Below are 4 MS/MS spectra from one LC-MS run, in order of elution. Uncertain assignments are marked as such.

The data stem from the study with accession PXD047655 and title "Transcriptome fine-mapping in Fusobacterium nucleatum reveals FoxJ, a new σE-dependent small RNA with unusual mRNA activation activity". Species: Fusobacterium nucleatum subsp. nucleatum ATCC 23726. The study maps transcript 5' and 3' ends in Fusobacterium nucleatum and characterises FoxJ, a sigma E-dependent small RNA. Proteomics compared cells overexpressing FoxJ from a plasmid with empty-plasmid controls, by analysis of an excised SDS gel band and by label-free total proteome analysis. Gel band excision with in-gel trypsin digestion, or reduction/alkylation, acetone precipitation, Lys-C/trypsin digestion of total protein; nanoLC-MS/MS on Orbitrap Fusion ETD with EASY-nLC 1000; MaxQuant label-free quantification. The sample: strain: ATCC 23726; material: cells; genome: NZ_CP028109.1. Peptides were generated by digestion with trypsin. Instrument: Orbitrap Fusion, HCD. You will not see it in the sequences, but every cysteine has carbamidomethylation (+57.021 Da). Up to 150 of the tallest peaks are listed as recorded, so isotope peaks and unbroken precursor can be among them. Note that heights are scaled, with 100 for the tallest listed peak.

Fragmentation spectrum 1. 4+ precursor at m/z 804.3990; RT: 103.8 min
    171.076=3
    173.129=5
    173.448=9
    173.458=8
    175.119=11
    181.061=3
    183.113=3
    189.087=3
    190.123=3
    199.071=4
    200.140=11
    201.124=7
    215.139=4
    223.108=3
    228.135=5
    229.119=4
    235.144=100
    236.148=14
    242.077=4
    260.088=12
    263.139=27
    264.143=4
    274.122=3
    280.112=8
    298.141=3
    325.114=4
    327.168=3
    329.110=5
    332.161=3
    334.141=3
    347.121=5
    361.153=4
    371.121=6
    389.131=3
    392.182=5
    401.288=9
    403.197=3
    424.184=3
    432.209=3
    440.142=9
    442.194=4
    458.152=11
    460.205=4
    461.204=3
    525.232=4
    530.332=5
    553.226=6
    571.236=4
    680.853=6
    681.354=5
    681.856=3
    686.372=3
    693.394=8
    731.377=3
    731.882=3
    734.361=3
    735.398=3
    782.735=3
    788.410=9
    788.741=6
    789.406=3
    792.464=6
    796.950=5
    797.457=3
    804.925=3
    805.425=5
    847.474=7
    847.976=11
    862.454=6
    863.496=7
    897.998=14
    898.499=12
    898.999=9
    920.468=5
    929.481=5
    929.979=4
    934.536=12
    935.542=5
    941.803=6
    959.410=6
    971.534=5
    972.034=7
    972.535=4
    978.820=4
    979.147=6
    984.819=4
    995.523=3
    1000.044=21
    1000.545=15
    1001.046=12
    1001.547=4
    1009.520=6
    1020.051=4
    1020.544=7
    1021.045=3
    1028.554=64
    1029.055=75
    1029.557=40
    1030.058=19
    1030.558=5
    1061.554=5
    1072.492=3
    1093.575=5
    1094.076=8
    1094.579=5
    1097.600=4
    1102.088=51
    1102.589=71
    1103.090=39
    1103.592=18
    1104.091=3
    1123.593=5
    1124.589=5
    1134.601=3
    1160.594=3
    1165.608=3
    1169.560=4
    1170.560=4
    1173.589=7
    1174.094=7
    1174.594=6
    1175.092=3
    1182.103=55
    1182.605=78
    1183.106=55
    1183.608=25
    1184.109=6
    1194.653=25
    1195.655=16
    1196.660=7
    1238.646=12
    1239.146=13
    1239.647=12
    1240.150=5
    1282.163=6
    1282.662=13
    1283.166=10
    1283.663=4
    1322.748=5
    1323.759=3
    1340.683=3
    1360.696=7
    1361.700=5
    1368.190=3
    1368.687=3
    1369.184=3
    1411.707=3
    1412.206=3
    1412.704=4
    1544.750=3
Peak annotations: internal-SL-CO (173.129) | y1 (175.119) | internal-SL-H2O (183.113) | internal-SL (201.124) | internal-VE (229.119) | a2 (235.144) | a2 13C (236.148) | internal-SGD-H2O (242.077) | internal-SGD (260.088) | b2 (263.139) | b2 13C (264.143) | internal-LC (274.122) | internal-PYA (332.161) | internal-SGDS (347.121) | internal-SLC (361.153) | internal-ESGD (389.131) | b3 (392.182) | y3 (401.288) | internal-PYAA (403.197) | y4 (530.332) | y5 (693.394) | y20+++ (788.410) | y20+++ 13C (788.741) | y6 (792.464) | y13++ (796.950) | y13++ 13C (797.457) | y14++ (847.474) | y14++ 13C (847.976) | y7 (863.496) | y15++ (897.998) | y15++ 13C (898.499) | y15++ 13C2 (898.999) | y8 (934.536) | y8 13C (935.542) | y16++ (971.534) | y16++ 13C (972.034) | y16++ 13C2 (972.535) | y17++ (1000.044) | y17++ 13C (1000.545) | y17++ 13C2 (1001.046) | y17++ 13C3 (1001.547) | y18++ (1028.554) | y18++ 13C (1029.055) | y18++ 13C2 (1029.557) | y18++ 13C3 (1030.058) | y19-NH3++ (1093.575) | y19-NH3++ 13C (1094.076) | y19-NH3++ 13C2 (1094.579) | y9 (1097.600) | y19++ (1102.088) | y19++ 13C (1102.589) | y19++ 13C2 (1103.090) | y19++ 13C3 (1103.592) | y20-NH3++ (1173.589) | y20-NH3++ 13C (1174.094) | y20-NH3++ 13C2 (1174.594) | y20-NH3++ 13C3 (1175.092) | y20++ (1182.103) | y20++ 13C (1182.605) | y20++ 13C2 (1183.106) | y20++ 13C3 (1183.608) | y10 (1194.653) | y10 13C (1195.655) | y10 13C2 (1196.660) | y21++ (1238.646) | y21++ 13C (1239.146) | y21++ 13C2 (1239.647) | y21++ 13C3 (1240.150) | y22++ (1282.163) | y22++ 13C (1282.662) | y22++ 13C2 (1283.166) | y22++ 13C3 (1283.663) | y11 (1322.748) | y11 13C (1323.759) | y24++ (1368.190) | y24++ 13C (1368.687) | y24++ 13C2 (1369.184) | y25++ (1411.707) | y25++ 13C (1412.206) | y25++ 13C2 (1412.704)
Suggested sequence: YVESGDSLCFGGFTTNRKPYAAVYEIIR at M+1
Confidence in the match: high, 99%
Competing matches: none in contention
Formula: C145H217N37O44S | Monoisotopic mass: 3212.5601 Da | Intensity explained: 79%

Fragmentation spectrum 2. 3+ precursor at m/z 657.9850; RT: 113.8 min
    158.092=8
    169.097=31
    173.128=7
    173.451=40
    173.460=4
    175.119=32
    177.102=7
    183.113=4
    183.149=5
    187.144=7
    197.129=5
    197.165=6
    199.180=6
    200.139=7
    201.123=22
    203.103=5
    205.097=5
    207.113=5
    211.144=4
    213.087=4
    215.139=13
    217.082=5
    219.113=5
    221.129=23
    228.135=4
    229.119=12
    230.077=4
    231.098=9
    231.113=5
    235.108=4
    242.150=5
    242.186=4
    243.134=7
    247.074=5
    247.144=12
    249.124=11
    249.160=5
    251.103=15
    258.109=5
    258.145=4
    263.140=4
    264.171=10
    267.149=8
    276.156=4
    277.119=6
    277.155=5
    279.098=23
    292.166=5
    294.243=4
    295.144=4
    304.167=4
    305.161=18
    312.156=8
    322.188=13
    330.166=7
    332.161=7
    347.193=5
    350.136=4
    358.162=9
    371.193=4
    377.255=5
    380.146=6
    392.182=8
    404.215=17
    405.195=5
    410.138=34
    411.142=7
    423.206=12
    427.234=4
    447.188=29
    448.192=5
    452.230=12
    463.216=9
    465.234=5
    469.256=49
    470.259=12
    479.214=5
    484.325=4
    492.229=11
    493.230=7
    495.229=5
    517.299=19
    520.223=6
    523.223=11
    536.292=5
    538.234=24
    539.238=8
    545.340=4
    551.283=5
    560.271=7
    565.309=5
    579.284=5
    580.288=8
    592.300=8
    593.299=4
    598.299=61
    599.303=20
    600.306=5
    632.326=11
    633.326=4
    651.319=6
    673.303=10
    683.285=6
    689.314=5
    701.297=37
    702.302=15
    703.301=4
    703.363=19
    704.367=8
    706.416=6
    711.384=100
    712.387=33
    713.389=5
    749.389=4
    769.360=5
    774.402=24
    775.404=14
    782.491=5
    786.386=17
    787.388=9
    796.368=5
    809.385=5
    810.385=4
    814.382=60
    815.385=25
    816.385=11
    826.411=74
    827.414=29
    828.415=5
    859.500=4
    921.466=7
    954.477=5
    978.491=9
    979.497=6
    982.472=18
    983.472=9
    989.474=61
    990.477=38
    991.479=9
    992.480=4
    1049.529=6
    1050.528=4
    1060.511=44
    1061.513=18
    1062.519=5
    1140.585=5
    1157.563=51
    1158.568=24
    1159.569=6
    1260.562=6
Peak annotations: y1-NH3 (158.092) | internal-PA (169.097) | y1 (175.119) | internal-LP-CO (183.149) | internal-DL-CO (201.123) | b3-H2O++ (203.103) | internal-AY-CO (207.113) | internal-LP (211.144) | internal-LE-CO (215.139) | internal-DL (229.119) | internal-AY (235.108) | internal-LE (243.134) | internal-MD (247.074) | internal-EF-CO (249.124) | internal-YL-CO (249.160) | internal-DY-CO (251.103) | a2 (264.171) | internal-FF-CO (267.149) | internal-EF (277.119) | internal-YL (277.155) | internal-DY (279.098) | b2 (292.166) | internal-FF (295.144) | y2-NH3 (305.161) | y2 (322.188) | internal-PAY (332.161) | y5-H2O++ (347.193) | internal-AYD (350.136) | internal-DLE (358.162) | internal-DYL (392.182) | b3-H2O (405.195) | internal-YMD (410.138) | internal-YMD 13C (411.142) | b3 (423.206) | internal-PAYD (447.188) | internal-PAYD 13C (448.192) | y3-NH3 (452.230) | internal-AYDL (463.216) | y3 (469.256) | y3 13C (470.259) | b4-H2O (520.223) | internal-MDYL (523.223) | b4 (538.234) | b4 13C (539.238) | internal-PAYDL (560.271) | y9++ (579.284) | y4-H2O (580.288) | y4 (598.299) | y4 13C (599.303) | y4 13C2 (600.306) | a5 (673.303) | b5-H2O (683.285) | internal-PAYDLE (689.314) | b5 (701.297) | b5 13C (702.302) | b5 13C2 (703.301) | y5 (711.384) | y5 13C (712.387) | y5 13C2 (713.389) | a6 (786.386) | a6 13C (787.388) | b6-H2O (796.368) | y6-NH3 (809.385) | y6-NH3 13C (810.385) | b6 (814.382) | b6 13C (815.385) | b6 13C2 (816.385) | y6 (826.411) | y6 13C (827.414) | y6 13C2 (828.415) | a8 (954.477) | b8 (982.472) | b8 13C (983.472) | y7 (989.474) | y7 13C (990.477) | y7 13C2 (991.479) | y7 13C3 (992.480) | y8 (1060.511) | y8 13C (1061.513) | y8 13C2 (1062.519) | y9 (1157.563) | y9 13C (1158.568) | y9 13C2 (1159.569) | b10 (1260.562)
Suggested sequence: KYMDYLPAYDLEFFR at M+1
Confidence in the match: high, 99%
Competing matches: none in contention
Formula: C95H131N19O25S | Monoisotopic mass: 1969.9284 Da | Intensity explained: 74%

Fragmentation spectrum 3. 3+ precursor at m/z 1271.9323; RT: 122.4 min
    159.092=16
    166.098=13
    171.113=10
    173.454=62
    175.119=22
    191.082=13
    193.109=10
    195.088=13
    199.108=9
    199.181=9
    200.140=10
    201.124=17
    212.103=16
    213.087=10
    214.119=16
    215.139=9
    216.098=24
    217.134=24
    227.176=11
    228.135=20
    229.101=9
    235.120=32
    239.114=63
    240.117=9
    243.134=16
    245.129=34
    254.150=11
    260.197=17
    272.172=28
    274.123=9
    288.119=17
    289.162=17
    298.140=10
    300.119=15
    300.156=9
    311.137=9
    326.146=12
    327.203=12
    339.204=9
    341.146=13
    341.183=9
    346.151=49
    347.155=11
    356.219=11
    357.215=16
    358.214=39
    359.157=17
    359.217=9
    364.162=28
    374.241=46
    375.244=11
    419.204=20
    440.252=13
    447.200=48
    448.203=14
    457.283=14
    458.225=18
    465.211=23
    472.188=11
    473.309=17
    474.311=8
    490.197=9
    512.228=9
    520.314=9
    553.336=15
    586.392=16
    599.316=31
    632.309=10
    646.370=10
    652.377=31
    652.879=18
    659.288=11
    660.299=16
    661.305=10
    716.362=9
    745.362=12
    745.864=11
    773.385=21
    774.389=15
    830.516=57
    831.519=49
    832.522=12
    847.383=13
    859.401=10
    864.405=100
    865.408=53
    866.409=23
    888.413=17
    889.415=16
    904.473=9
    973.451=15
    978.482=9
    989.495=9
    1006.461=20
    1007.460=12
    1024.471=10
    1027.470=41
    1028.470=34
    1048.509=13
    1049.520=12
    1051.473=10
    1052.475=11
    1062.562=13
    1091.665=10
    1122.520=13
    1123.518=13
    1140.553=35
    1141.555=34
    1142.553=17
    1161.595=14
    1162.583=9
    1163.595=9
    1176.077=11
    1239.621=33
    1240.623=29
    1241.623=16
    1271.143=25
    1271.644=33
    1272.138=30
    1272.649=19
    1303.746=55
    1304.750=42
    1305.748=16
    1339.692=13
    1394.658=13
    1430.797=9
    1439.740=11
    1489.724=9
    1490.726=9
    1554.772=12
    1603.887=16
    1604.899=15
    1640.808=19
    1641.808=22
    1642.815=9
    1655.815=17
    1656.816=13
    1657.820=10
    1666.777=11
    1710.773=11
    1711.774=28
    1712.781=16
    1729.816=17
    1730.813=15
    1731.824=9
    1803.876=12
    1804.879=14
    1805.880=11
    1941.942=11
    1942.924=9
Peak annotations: imm. W (159.092) | y1 (175.119) | a2 (199.108) | y4++ (245.129) | y2 (289.162) | internal-PDS (300.119) | internal-PNN (326.146) | b3-H2O (346.151) | b3-H2O 13C (347.155) | internal-IFP (358.214) | internal-IFP 13C (359.217) | b3 (364.162) | b4-H2O (447.200) | internal-NWF (448.203) | b4 (465.211) | internal-PNNW (512.228) | b6-H2O (659.288) | y7-NH3 (847.383) | b8-H2O (859.401) | y7 (864.405) | y7 13C (865.408) | y7 13C2 (866.409) | b9-H2O (1006.461) | b9-H2O 13C (1007.460) | b9 (1024.471) | y8 (1027.470) | y8 13C (1028.470) | y9 (1140.553) | y9 13C (1141.555) | y9 13C2 (1142.553) | y10 (1239.621) | y10 13C (1240.623) | y10 13C2 (1241.623) | y23++ (1394.658) | y12 (1439.740) | y13 (1554.772) | y14 (1641.808) | y14 13C (1642.815) | y15 (1804.879) | y15 13C (1805.880) | y16 (1941.942)
Suggested sequence: EPHTPDSIFPNNWFSTHYSN(+0.98)TVVLYPMFAENR at M+2
Confidence in the match: low, 50%
Competing matches: EPHTPDSIFPNNWFSTHYSNTVVLYPMFAENR at M+3 (very low, 25%); EPHTPDSIFPN(+0.98)NWFSTHYSNTVVLYPMFAENR at M+2 (very low, 10%); EPHTPDSIFPNN(+0.98)WFSTHYSNTVVLYPMFAENR at M+2 (very low, 5%)
A deamidated peptide is hard to tell from a heavier isotope of the unmodified one.

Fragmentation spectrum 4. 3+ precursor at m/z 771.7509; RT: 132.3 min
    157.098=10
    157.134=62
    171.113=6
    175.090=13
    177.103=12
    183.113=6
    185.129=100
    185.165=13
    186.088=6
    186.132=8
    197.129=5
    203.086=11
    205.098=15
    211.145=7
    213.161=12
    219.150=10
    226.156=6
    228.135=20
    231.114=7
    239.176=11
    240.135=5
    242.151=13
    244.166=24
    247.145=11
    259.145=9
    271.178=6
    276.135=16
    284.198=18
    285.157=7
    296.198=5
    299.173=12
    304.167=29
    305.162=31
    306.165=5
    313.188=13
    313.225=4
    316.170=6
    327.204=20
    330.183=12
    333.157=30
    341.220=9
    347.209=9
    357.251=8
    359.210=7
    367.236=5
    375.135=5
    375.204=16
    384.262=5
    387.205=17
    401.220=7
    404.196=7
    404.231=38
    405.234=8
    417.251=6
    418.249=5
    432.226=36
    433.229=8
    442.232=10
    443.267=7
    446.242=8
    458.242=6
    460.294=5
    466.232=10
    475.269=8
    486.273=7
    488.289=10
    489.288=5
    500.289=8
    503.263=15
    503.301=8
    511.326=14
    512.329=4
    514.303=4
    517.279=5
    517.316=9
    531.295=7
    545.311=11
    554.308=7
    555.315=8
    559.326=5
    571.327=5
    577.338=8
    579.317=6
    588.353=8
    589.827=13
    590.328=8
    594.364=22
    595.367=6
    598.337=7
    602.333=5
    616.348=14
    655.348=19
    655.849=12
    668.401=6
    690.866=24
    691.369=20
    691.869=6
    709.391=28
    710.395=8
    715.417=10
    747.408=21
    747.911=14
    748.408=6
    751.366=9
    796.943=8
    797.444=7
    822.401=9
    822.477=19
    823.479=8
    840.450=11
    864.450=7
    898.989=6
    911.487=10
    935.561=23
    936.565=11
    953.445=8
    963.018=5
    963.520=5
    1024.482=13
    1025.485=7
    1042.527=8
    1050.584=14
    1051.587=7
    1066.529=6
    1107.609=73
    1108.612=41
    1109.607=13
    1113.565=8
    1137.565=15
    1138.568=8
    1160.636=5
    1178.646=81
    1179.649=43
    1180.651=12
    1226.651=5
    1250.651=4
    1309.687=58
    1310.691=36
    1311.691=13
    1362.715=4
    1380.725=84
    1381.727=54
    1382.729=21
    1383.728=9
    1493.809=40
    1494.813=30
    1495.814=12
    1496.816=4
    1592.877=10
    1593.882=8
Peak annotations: no assignments
Suggested sequence: no confident match